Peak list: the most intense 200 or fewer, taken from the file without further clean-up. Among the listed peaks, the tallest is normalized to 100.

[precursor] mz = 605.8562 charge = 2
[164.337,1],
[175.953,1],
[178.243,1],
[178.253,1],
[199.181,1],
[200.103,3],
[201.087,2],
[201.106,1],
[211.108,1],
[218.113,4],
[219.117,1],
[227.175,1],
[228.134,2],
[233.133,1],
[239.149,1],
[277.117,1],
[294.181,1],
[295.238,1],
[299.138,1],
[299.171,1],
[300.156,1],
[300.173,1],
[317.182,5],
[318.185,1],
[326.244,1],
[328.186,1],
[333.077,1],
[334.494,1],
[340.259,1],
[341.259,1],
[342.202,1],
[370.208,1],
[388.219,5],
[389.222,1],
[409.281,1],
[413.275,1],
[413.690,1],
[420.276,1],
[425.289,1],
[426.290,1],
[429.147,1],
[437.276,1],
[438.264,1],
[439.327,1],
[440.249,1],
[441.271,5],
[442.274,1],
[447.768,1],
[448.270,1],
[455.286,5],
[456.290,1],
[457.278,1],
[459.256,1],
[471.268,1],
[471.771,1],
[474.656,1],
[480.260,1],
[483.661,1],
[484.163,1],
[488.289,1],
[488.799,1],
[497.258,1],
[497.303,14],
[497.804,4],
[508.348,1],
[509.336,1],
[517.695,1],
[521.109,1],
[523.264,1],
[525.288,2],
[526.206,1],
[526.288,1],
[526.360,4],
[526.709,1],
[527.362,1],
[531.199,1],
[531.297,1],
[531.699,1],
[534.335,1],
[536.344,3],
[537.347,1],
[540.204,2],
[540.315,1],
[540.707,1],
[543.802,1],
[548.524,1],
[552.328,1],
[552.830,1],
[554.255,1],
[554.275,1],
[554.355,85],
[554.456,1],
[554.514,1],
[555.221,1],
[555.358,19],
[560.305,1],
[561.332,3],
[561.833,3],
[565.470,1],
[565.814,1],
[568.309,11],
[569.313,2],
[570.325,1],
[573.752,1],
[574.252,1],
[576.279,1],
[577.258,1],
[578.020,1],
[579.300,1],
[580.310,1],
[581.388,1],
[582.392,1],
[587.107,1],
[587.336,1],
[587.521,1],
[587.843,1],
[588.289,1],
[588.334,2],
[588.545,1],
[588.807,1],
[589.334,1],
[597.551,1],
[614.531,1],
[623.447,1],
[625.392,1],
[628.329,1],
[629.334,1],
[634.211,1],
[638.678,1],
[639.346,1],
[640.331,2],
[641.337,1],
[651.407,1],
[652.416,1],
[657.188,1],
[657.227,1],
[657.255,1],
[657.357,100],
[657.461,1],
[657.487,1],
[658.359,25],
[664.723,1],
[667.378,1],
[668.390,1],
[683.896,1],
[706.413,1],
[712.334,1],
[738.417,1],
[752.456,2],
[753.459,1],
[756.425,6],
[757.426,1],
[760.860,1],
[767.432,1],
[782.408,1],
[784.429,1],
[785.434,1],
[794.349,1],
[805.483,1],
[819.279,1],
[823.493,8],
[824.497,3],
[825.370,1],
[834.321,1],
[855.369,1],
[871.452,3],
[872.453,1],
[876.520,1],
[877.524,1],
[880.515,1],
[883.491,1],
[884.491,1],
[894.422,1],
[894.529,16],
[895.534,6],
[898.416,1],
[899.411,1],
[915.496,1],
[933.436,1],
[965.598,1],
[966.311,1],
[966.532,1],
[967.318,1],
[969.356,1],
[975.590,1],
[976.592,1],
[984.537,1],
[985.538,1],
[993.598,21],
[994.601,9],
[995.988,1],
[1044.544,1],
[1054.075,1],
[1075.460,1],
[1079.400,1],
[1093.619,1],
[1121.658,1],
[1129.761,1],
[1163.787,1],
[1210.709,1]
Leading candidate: LLLDVPTAAVQA
Assignment confidence: secure
Mass error: +0.8 ppm; Share of listed intensity explained: 80%; Protein's organism: Homo sapiens; Neutral mass: 1209.698 Da; Residues the ladder does not order: none
Peak identities:
a2+	199.18
y2-H2O+	200.10
y2-NH3+	201.09
y2-H2O+ isotope	201.11
y2+	218.11
y2+ isotope	219.12
b2+	227.18
internal VQ	228.13
y3-H2O+	299.17
y3-NH3+	300.16
y3-H2O+ isotope	300.17
y3+	317.18
y3+ isotope	318.19
internal LDV	328.19
b3+	340.26
b3+ isotope	341.26
internal LLD	342.20
y4-H2O+	370.21
y4+	388.22
y4+ isotope	389.22
b4-H2O+	437.28
internal PTAAV	440.25
internal LLDV	441.27
internal LLDV isotope	442.27
b4+	455.29
b4+ isotope	456.29
y5+	459.26
a5+	526.36
a5+ isotope	527.36
b5-H2O+	536.34
b5-H2O+ isotope	537.35
b5+	554.36
y6+	560.31
internal PTAAVQ	568.31
internal PTAAVQ isotope	569.31
y7-H2O+	639.35
y7-NH3+	640.33
y7-NH3+ isotope	641.34
b6+	651.41
y7+	657.36
y7+ isotope	658.36
y8-H2O+	738.42
b7+	752.46
b7+ isotope	753.46
y8+	756.43
y8+ isotope	757.43
b8-H2O+	805.48
b8+	823.49
b8+ isotope	824.50
y9+	871.45
y9+ isotope	872.45
b9-H2O+	876.52
b9-H2O+ isotope	877.52
b9+	894.53
b9+ isotope	895.53
a10+	965.60
y10-H2O+	966.53
b10-H2O+	975.59
b10-H2O+ isotope	976.59
y10+	984.54
y10+ isotope	985.54
b10+	993.60
b10+ isotope	994.60
b11+	1121.66
precursor+	1210.71

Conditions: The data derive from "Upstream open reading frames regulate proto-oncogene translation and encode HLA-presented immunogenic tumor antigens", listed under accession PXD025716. Sample: Homo sapiens. Sample details: material: CD34-enriched hematopoietic progenitor cells from mobilized blood; clinical group: benign (no hematological malignancy); extract: HLA class I peptides (W6/32 immunoaffinity); method: nano-LC-MS/MS, Orbitrap Fusion Lumos, CID, positive. Measurement was carried out with no protease digestion. Spectra were acquired by CID fragmentation.